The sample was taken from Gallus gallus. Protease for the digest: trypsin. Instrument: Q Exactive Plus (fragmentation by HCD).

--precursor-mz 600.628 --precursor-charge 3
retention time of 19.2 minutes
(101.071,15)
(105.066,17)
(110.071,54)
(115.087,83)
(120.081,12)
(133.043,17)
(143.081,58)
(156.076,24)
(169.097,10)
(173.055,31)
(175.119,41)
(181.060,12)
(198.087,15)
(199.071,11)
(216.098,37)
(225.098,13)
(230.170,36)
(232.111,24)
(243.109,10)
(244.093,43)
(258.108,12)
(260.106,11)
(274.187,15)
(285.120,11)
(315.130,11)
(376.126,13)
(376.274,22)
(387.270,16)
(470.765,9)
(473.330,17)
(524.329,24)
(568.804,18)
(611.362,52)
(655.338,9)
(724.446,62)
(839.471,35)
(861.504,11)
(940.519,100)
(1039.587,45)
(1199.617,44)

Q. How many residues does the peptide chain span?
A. Residue count: 17.

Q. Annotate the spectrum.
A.
175.119  y1
274.187  y2
387.270  y3
524.329  y4
611.362  y5
724.446  y6
839.471  y7
940.519  y8
470.765  y8^2
1039.587  y9
1199.617  y10
143.081  b2
258.108  b3
315.130  b4
655.338  y11-H2O^2
115.087  a2
173.055  internal DG
198.087  internal SQ-H2O
216.098  internal SQ
225.098  internal SH
232.111  internal C[Carbamidomethyl]V-CO
244.093  internal ADG
260.106  internal C[Carbamidomethyl]V
376.126  internal SQC[Carbamidomethyl]
101.071  imm Q
110.071  imm H
133.043  imm C(cam)

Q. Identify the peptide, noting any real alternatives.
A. AADGASQC[Carbamidomethyl]VTDISHLVR
Probability: 0.99

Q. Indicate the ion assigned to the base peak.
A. The ion y8 gives the peak at m/z 940.519; it corresponds to the last 8 residues (TDISHLVR), charge 1+.

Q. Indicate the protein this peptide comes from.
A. Nuclear autoantigenic sperm protein (NASP, A0A8V1A5R8), residues 642 to 658.

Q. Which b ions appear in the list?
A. b2, b3 and b4.